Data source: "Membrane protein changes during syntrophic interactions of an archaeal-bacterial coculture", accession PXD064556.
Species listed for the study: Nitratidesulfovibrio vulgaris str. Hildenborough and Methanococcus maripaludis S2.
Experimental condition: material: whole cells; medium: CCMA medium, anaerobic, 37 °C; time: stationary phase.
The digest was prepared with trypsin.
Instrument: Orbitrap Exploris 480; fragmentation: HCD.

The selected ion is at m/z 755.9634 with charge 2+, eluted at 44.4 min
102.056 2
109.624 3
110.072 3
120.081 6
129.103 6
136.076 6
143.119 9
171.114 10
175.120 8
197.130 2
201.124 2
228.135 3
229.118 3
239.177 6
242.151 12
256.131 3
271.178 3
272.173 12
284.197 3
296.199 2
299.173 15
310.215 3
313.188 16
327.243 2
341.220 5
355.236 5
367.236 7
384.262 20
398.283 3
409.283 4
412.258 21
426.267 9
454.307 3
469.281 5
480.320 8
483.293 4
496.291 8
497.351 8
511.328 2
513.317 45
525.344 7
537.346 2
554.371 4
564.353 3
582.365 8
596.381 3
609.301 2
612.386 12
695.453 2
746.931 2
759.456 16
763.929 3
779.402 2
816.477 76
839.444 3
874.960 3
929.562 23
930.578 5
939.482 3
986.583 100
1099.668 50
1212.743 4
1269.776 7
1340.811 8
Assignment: AVAGLLGLGFVPLQR, 99%
Formula: C71H119N19O17; Monoisotopic mass: 1509.9031 Da; Bonds covered: 11 of 14; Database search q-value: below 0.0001; Residues the ladder does not order: A1-V2, P12-Q14
Peak annotations:
  175.120 y1
  513.317 y4
  612.386 y5
  759.456 y6
  816.477 y7
  929.562 y8
  986.583 y9
  1099.668 y10
  1212.743 y11
  1269.776 y12
  1340.811 y13
  171.114 b2
  242.151 b3
  299.173 b4
  412.258 b5
  525.344 b6
  582.365 b7
  695.453 b8
  496.291 y4-NH3
  564.353 b7-H2O
  143.119 a2
  271.178 a4
  384.262 a5
  554.371 a7
  197.130 internal-VP
  228.135 internal-VAG
  284.197 internal-GLL
  310.215 internal-VPL
  341.220 internal-VAGL
  355.236 internal-AGLL
  120.081 immonium F